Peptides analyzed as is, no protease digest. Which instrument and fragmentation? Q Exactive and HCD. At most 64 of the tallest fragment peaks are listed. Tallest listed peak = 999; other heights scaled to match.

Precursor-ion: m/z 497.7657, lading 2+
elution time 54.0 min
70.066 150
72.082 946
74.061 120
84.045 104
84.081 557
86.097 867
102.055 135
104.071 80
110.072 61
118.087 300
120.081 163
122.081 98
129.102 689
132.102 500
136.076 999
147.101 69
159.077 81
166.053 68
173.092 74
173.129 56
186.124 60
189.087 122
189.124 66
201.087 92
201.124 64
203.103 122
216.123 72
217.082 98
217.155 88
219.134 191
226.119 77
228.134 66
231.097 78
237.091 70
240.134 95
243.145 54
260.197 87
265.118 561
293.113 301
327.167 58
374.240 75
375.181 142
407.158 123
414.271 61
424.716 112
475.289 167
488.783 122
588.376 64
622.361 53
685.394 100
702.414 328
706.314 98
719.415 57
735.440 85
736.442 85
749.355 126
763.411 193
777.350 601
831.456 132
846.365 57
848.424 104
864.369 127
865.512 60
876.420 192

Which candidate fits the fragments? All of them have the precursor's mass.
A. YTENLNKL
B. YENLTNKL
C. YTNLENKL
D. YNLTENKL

Pick B, YENLTNKL.

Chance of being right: 0.98
Fragment ions: imm. T (74.06); imm. E-H2O (84.05); imm. K-NH3 (84.08); imm. L/I (86.10); imm. E (102.06); y1 (132.10); imm. Y (136.08); y2 (260.20); a2 (265.12); b2 (293.11); y3 (374.24); b3 (407.16); y4 (475.29); y5 (588.38); y6-NH3 (685.39); y6 (702.41); y7 (831.46)